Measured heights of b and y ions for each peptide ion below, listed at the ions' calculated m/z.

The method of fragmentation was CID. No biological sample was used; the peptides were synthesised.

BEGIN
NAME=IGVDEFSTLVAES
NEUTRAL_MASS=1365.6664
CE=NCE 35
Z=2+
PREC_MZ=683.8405
mz	Height	assignment
235.092	49	y2+
270.181	65	b3+
306.130	103	y3+
385.208	70	b4+
405.198	79	y4+
514.251	144	b5+
518.282	59	y5+
619.330	125	y6+
661.319	999	b6+
706.362	96	y7+
748.351	63	b7+
849.399	82	b8+
853.430	102	y8+
962.483	196	b9+
982.473	50	y9+
1061.551	619	b10+
1097.500	65	y10+
1132.589	284	b11+
1196.568	8	y11+
1253.590	20	y12+
1261.631	3	b12+
END

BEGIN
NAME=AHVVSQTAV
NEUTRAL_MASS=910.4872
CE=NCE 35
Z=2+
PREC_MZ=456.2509
mz	Height	assignment
189.123	57	y2+
209.103	6	b2+
290.171	40	y3+
308.172	13	b3+
311.669	1	b6++
362.193	76	b7++
397.711	999	b8++
407.240	76	b4+
418.230	10	y4+
420.732	2	y8++
494.272	14	b5+
505.262	65	y5+
604.330	15	y6+
622.331	79	b6+
703.398	5	y7+
723.378	163	b7+
794.416	341	b8+
END

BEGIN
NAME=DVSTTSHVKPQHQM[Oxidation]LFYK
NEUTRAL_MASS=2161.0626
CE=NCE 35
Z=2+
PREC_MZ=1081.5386
mz	Height	assignment
302.135	2	b3+
310.176	7	y2+
403.182	6	b4+
457.245	79	y3+
504.230	6	b5+
570.329	40	y4+
591.262	7	b6+
604.300	8	y9++
668.348	16	y10++
717.364	58	y5+
723.360	14	b13++
728.321	365	b7+
786.411	103	y12++
796.878	28	b14++
827.389	999	b8+
829.927	59	y13++
845.423	90	y6+
853.420	163	b15++
880.451	77	y14++
926.954	636	b16++
930.975	63	y15++
955.484	663	b9+
974.491	341	y16++
982.482	154	y7+
1008.486	971	b17++
1024.025	779	y17++
1052.537	68	b10+
END